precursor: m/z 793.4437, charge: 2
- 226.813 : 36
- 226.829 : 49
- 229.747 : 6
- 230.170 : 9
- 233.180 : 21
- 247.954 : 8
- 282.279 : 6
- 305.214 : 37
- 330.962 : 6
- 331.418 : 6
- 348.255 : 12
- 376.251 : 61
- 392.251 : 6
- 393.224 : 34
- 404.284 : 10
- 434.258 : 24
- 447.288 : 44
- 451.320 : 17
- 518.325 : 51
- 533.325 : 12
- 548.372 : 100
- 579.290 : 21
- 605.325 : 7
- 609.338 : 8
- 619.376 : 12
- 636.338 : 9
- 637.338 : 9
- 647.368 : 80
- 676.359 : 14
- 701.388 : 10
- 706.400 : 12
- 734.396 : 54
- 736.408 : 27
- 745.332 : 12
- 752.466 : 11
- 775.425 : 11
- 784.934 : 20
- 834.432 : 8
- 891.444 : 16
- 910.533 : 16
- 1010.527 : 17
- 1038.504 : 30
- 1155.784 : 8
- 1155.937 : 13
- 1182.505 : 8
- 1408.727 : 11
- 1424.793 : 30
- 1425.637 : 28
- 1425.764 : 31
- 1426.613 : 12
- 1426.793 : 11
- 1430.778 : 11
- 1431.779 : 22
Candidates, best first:
1. [+304.2071]-ENGAGTGFPK[+304.2071] | 99%
Chemical formula: C58[13C]14H114N14[15N]4O21
Calculated mass: 1584.8757 Da
Precursor mass error: -1.8 ppm
Intensity explained: 28%
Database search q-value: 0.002
Protein: HD-GYP domain-containing protein (Bd1822, Q6MM25)
Residues: 384-393
Species: Bdellovibrio bacteriovorus
Residues the ladder does not order: N2-G3, G5-T6
Peak identities: {"y1": 451.320, "y2": 548.372, "y4": 752.466, "y6": 910.533, "b1": 434.258, "b3": 605.325, "b4": 676.359, "b6": 834.432, "b7": 891.444, "b8": 1038.504, "a8": 1010.527, "parent-NH3++": 784.934, "cleaved tag": 305.214}

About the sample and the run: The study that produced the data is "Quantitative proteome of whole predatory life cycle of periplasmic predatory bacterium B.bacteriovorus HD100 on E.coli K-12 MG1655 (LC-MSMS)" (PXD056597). This sample is of Bdellovibrio bacteriovorus HD100 origin. Digestion: trypsin. These spectra were measured on Orbitrap Fusion Lumos.